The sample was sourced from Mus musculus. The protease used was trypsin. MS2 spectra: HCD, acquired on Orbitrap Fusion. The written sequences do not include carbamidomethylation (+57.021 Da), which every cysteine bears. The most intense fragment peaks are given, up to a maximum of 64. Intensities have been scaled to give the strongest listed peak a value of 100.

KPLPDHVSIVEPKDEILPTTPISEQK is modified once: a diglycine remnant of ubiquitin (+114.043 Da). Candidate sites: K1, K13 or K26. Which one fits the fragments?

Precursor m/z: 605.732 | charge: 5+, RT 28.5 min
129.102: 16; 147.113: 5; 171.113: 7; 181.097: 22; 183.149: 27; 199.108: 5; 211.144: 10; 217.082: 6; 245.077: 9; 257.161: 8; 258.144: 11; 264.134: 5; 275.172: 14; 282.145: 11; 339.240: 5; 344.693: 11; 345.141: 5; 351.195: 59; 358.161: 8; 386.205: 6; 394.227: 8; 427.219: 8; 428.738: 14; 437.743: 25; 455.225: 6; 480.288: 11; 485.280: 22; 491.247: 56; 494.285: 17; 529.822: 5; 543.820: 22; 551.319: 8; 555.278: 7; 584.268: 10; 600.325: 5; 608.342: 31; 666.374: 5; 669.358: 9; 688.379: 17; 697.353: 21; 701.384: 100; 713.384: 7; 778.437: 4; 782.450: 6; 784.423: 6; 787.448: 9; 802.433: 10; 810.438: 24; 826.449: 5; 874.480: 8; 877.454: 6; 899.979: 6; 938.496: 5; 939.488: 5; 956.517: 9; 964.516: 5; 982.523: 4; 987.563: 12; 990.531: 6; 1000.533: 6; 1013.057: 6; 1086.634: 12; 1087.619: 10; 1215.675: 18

The site is K13, and the peptide is written KPLPDHVSIVEPK[+114.0429]DEILPTTPISEQK. A modification at K13 accounts for b8++ at 437.743, b10++ at 543.820 and b11++ at 608.342, whereas one at K1 does not. The observation of y6++ at 351.195, y4+ at 491.247 and y6+ at 701.384 is consistent with K13 and inconsistent with K26.

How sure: confident, 99%
Explained peaks:
m/z 129.102: y1-H2O+
m/z 147.113: y1+
m/z 171.113: internal PT-CO
m/z 181.097: internal PT-H2O
m/z 183.149: internal PL-CO
m/z 199.108: internal PT
m/z 211.144: internal PL
m/z 217.082: internal SE
m/z 245.077: internal DE
m/z 257.161: y2-H2O+
m/z 258.144: y2-NH3+
m/z 275.172: y2+
m/z 339.240: b3+
m/z 344.693: b6++
m/z 345.141: internal SEQ
m/z 351.195: y6++
m/z 358.161: internal DEI
m/z 386.205: y3-H2O+
m/z 394.227: b7++
m/z 427.219: internal PISE
m/z 428.738: b8-H2O++
m/z 437.743: b8++
m/z 455.225: internal PK[+114.0429]D
m/z 485.280: b9-H2O++
m/z 491.247: y4+
m/z 494.285: b9++
m/z 543.820: b10++
m/z 551.319: b5+
m/z 555.278: internal PISEQ
m/z 584.268: internal EPK[+114.0429]D
m/z 608.342: b11++
m/z 688.379: b6+
m/z 697.353: internal PK[+114.0429]DEI
m/z 701.384: y6+
m/z 784.423: y7-H2O+
m/z 787.448: b7+
m/z 802.433: y7+
m/z 810.438: internal PK[+114.0429]DEIL
m/z 826.449: b14-H2O++
m/z 874.480: b8+
m/z 899.979: b15++
m/z 956.517: b16++
m/z 982.523: y9-H2O+
m/z 987.563: b9+
m/z 1000.533: y9+
m/z 1013.057: b17++
m/z 1086.634: b10+
m/z 1215.675: b11+